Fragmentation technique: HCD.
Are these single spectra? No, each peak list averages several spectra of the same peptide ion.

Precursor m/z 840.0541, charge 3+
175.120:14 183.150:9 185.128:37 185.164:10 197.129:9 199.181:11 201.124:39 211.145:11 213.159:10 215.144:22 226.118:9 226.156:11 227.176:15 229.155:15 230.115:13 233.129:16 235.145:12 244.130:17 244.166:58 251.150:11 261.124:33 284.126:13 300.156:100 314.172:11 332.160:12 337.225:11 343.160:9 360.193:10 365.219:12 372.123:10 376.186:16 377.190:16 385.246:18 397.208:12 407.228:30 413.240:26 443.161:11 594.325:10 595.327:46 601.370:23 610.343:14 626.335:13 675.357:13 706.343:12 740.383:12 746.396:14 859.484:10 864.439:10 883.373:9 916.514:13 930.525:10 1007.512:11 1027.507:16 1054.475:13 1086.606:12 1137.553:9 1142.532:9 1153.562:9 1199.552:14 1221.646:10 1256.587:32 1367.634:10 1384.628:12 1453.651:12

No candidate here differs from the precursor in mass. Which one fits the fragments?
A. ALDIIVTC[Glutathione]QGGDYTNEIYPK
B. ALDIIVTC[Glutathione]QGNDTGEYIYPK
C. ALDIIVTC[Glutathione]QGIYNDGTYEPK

A fits best. Ion matches (b and y): 11 for A, 8 for B and 7 for C.

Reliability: very high, 99%
Ion assignments: y2 244.166 | y3 407.228 | y7 864.439 | y8 1027.507 | y9 1142.532 | y10 1199.552 | y11 1256.587 | y12 1384.628 | b2 185.128 | b3 300.156 | b4 413.240 | y2-H2O 226.156 | y12-NH3 1367.634 | a4 385.246